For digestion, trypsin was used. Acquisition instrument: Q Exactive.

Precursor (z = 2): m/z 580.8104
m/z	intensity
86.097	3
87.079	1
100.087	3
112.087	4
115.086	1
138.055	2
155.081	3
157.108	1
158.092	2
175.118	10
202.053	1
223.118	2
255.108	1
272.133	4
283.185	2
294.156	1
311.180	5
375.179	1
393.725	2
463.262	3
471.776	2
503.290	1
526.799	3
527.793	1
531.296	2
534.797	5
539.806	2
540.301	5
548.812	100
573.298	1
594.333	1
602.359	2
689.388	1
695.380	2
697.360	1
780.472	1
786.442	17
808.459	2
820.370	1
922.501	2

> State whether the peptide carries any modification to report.
Yes. To report: oxidation on M2.

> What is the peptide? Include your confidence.
  AM[Oxidation]RPSVTLNR | 0.99

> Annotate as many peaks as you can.
  86.097 immonium L/I
  112.087 immonium R-NH3
  155.081 b2-CH4SO
  157.108 y1-H2O
  158.092 y1-NH3
  175.118 y1
  272.133 y2-NH3
  311.180 b3-CH4SO
  375.179 b3
  393.725 y7++
  463.262 y8-NH3++
  471.776 y8++
  503.290 y4
  548.812 parent-CH4SO++
  594.333 b6-CH4SO
  602.359 y5
  689.388 y6
  695.380 b7-CH4SO
  786.442 y7
  808.459 b8-CH4SO
  922.501 b9-CH4SO

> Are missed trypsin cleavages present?
No, none.

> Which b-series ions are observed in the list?
b3.

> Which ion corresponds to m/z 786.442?
The peak at m/z 786.442 is y7: the last 7 residues (PSVTLNR), charge 1+.